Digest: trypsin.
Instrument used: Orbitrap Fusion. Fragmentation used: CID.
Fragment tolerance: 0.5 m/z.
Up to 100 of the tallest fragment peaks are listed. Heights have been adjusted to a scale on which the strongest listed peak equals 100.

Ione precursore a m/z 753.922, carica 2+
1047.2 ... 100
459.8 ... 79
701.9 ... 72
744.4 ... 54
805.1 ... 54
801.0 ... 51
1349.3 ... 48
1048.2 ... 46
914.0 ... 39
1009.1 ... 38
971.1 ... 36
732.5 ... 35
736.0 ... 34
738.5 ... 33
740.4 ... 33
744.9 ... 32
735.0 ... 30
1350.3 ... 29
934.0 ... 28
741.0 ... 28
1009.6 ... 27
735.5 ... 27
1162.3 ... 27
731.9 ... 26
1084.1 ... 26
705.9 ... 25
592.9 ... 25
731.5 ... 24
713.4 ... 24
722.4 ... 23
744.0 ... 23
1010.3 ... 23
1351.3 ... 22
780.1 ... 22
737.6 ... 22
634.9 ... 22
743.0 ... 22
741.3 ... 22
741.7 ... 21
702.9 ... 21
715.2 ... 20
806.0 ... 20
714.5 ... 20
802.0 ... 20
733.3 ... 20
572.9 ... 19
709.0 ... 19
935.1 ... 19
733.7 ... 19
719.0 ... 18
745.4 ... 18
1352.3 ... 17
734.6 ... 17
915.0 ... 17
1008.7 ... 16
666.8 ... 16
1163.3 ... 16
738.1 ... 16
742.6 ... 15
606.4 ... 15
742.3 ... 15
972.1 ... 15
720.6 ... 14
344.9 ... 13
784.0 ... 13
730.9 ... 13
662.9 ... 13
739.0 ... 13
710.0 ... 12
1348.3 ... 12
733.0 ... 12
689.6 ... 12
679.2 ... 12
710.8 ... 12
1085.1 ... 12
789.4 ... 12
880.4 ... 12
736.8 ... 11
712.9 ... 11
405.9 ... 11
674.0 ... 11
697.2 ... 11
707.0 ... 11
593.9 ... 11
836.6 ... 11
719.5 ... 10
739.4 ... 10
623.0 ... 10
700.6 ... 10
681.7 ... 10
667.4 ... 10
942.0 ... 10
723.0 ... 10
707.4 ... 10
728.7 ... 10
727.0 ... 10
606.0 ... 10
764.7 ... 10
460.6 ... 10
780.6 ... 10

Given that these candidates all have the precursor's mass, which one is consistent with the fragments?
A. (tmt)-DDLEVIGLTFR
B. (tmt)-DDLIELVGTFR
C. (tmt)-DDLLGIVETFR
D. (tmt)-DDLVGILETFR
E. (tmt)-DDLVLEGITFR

A, which is (tmt)-DDLEVIGLTFR.

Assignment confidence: 95%
Fragment assignments:
y5: 592.9
y6 +I: 705.9
y7 +V: 805.1
y9 +LE: 1047.2
y10 +D: 1162.3
b2 +(tmt)-DD: 459.8
b3 +L: 572.9
b4 +E: 701.9
b5 +V: 801.0
b6 +I: 914.0
b7 +G: 971.1
b8 +L: 1084.1
a4: 674.0
p-H2O++: 744.4
b2 iso1: 460.6
y5 iso1: 593.9
b4 iso1: 702.9
y6 iso1: 707.0
b5 iso1: 802.0
y7 iso1: 806.0
b6 iso1: 915.0
b7 iso1: 972.1
y9 iso1: 1048.2
b8 iso1: 1085.1
y10 iso1: 1163.3